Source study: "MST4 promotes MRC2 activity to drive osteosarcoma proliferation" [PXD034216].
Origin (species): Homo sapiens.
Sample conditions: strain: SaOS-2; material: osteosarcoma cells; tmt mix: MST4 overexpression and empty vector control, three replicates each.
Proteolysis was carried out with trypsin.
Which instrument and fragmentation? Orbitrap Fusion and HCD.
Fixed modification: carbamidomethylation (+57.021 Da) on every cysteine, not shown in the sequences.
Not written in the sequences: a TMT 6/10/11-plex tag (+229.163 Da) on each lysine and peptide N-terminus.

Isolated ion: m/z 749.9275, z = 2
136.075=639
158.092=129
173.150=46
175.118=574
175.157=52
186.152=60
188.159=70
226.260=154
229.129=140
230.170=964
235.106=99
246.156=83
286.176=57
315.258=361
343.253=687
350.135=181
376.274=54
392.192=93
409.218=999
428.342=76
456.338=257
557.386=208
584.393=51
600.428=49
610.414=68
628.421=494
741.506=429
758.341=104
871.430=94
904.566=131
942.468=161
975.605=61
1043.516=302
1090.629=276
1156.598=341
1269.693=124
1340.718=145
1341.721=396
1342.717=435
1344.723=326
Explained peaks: 175.118 -> y1, 246.156 -> y2, 409.218 -> y3, 758.341 -> y6, 871.430 -> y7, 942.468 -> y8, 1043.516 -> y9, 1156.598 -> y10, 343.253 -> b1, 456.338 -> b2, 557.386 -> b3, 628.421 -> b4, 741.506 -> b5, 904.566 -> b6, 975.605 -> b7, 1090.629 -> b8, 158.092 -> y1-17, 229.129 -> y2-17, 392.192 -> y3-17, 610.414 -> b4-18, 315.258 -> a1, 428.342 -> a2, 600.428 -> a4, 235.106 -> YA internal, 286.176 -> ITA internal, 350.135 -> YAD internal, 136.075 -> imm Y, 230.170 -> whole tag
Candidates, best first:
1) LITAIYADYAR	99%
Modified residues: only the fixed ones | Molecular formula: C67[13C]4H112N15[15N]O19 | Monoisotopic mass: 1497.8394 Da | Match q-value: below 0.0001 | Protein's organism: Homo sapiens | Precursor neutral mass: 1497.840 Da | Residues the ladder does not order: none